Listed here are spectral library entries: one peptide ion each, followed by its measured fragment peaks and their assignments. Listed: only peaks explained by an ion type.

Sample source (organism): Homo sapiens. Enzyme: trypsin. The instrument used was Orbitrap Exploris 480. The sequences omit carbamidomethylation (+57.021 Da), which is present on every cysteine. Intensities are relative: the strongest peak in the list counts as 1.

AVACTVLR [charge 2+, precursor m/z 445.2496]
mz:719.387 int:1.00 y6
mz:143.118 int:0.88 a2
mz:171.113 int:0.37 b2
mz:648.350 int:0.30 y5
mz:488.319 int:0.22 y4
mz:175.119 int:0.13 y1
mz:133.043 int:0.08 imm(C(cam))
mz:387.273 int:0.07 y3
mz:324.678 int:0.05 y5(2+)
mz:242.150 int:0.05 b3
mz:232.076 int:0.04 internal AC
mz:288.204 int:0.04 y2
mz:271.176 int:0.04 y2-NH3
mz:204.080 int:0.03 internal AC-CO
mz:630.344 int:0.02 y5-H2O
mz:201.124 int:0.02 internal TV
mz:370.244 int:0.02 y3-NH3
mz:158.094 int:0.02 y1-NH3
Estimated probability: 99%

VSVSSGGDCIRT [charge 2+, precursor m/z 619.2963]
mz:952.416 int:1.00 y9
mz:865.383 int:0.50 y8
mz:187.108 int:0.44 b2
mz:778.351 int:0.39 y7
mz:159.113 int:0.33 a2
mz:1051.488 int:0.32 y10
mz:526.252 int:0.30 y10(2+)
mz:268.166 int:0.22 b3-H2O
mz:1138.516 int:0.18 y11
mz:549.283 int:0.12 y4
mz:721.330 int:0.12 y6
mz:169.097 int:0.09 b2-H2O
mz:256.129 int:0.07 internal SVS-H2O
mz:274.140 int:0.07 internal SVS
mz:276.167 int:0.07 y2
mz:934.407 int:0.05 y9-H2O
mz:664.311 int:0.04 y5
mz:355.200 int:0.03 b4-H2O
mz:373.208 int:0.03 b4
mz:424.192 int:0.03 y8-H2O(2+)
mz:389.251 int:0.03 y3
mz:433.194 int:0.03 y8(2+)
mz:476.712 int:0.03 y9(2+)
mz:467.707 int:0.03 y9-H2O(2+)
mz:847.378 int:0.03 y8-H2O
Estimated probability: 99%

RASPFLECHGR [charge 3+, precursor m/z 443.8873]
mz:559.299 int:1.00 b5
mz:658.273 int:0.70 y5
mz:315.178 int:0.68 b3
mz:529.230 int:0.47 y4
mz:531.307 int:0.37 a5
mz:369.199 int:0.24 y3
mz:672.386 int:0.20 b6
mz:232.141 int:0.20 y2
mz:771.354 int:0.19 y6
mz:175.119 int:0.18 y1
mz:640.260 int:0.16 y5-H2O
mz:644.388 int:0.14 a6
mz:801.429 int:0.13 b7
mz:133.043 int:0.11 imm(C(cam))
mz:265.119 int:0.11 y4(2+)
mz:320.634 int:0.10 y5-H2O(2+)
mz:206.619 int:0.09 b4(2+)
mz:918.428 int:0.08 y7
mz:386.182 int:0.07 y6(2+)
mz:120.081 int:0.06 imm(F)
mz:185.104 int:0.06 y3(2+)
mz:773.432 int:0.06 a7
mz:512.205 int:0.05 y4-NH3
mz:412.230 int:0.05 b4
mz:159.077 int:0.04 internal AS
mz:329.640 int:0.04 y5(2+)
mz:298.099 int:0.04 internal CH
mz:157.110 int:0.03 y1-H2O
mz:542.269 int:0.03 b5-NH3
mz:158.093 int:0.03 b3(2+)
mz:256.608 int:0.03 y4-NH3(2+)
mz:287.184 int:0.03 a3
mz:508.243 int:0.03 y8(2+)
mz:195.088 int:0.03 internal HG
mz:427.142 int:0.03 internal ECH
Estimated probability: 99%

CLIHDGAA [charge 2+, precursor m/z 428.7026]
mz:246.127 int:1.00 a2
mz:133.043 int:0.35 a1
mz:348.660 int:0.33 b6(2+)
mz:470.200 int:0.28 y5
mz:251.150 int:0.26 internal IH
mz:696.314 int:0.26 b6
mz:583.290 int:0.25 y6
mz:274.123 int:0.21 b2
mz:339.655 int:0.19 b6-H2O(2+)
mz:161.092 int:0.18 y2
mz:253.093 int:0.17 internal HD
mz:320.150 int:0.15 b5(2+)
mz:381.152 int:0.15 internal HDGA
mz:423.199 int:0.13 internal IHDG
mz:366.178 int:0.13 internal IHD
mz:310.114 int:0.12 internal HDG
mz:767.349 int:0.11 b7
mz:739.356 int:0.07 a7
mz:173.056 int:0.06 internal DG
mz:524.266 int:0.06 b4
mz:262.638 int:0.06 b4(2+)
mz:364.236 int:0.05 internal LIH
mz:244.094 int:0.05 internal DGA
mz:223.156 int:0.05 internal IH-CO
mz:129.066 int:0.05 internal GA
Estimated probability: 98%